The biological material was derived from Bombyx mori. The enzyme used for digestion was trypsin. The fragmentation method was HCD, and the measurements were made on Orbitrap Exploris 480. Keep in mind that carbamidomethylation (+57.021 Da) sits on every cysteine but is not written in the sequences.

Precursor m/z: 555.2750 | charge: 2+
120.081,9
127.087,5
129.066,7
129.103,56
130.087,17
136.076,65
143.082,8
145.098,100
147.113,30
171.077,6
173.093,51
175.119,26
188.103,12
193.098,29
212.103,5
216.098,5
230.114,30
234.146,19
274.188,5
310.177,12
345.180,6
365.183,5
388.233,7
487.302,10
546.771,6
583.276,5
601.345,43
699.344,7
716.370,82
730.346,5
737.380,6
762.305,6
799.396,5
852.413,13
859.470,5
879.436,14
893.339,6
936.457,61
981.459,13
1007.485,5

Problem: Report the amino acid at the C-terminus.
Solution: Lysine, i.e. K.

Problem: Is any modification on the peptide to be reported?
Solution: No, none to report.

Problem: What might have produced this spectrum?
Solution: KEDLNFESK - fairly high

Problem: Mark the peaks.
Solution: 147.113 [y1] | 234.146 [y2] | 737.380 [y6] | 852.413 [y7] | 981.459 [y8] | 129.103 [y1-H2O] | 130.087 [y1-NH3] | 583.276 [b5-NH3] | 730.346 [b6-NH3] | 365.183 [b6-H2O^2+] | 345.180 [a3] | 546.771 [p-NH3^2+] | 120.081 [imm F]